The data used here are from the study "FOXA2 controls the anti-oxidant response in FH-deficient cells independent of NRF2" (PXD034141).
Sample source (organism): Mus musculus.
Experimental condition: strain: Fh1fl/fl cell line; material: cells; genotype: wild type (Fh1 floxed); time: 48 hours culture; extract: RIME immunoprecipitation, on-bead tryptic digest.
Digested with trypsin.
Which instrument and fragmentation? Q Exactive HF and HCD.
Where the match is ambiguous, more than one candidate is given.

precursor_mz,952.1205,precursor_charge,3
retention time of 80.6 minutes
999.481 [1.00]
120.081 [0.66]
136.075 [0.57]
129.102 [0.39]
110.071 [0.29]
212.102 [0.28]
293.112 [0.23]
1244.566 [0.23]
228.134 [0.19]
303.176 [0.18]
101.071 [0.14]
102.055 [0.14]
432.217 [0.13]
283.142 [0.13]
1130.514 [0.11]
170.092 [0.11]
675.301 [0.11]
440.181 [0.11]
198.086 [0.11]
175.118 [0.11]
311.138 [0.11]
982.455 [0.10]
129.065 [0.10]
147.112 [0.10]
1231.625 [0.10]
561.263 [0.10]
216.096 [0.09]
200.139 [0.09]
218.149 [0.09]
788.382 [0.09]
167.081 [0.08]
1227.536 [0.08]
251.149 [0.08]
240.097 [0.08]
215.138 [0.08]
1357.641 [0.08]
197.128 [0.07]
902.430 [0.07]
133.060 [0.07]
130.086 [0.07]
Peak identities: 175.118 (y1) | 303.176 (y2) | 432.217 (y3) | 561.263 (y4) | 675.301 (y5) | 788.382 (y6) | 902.430 (y7) | 999.481 (y8) | 1130.514 (y9) | 1244.566 (y10) | 1357.641 (y11) | 982.455 (y8-17) | 1227.536 (y10-17) | 198.086 (QS-18 internal) | 200.139 (LN-28 internal) | 212.102 (PN internal) | 216.096 (QS internal) | 228.134 (LN internal) | 283.142 (FY-28 internal) | 293.112 (YE internal) | 311.138 (FY internal) | 440.181 (FYE internal) | 101.071 (immonium Q) | 102.055 (immonium E) | 120.081 (immonium F) | 136.075 (immonium Y)
Leading candidate: (+26)-FNKDQQSAFYEILNMPNLNEEQR - 75%
Observed mass: 2853.340 Da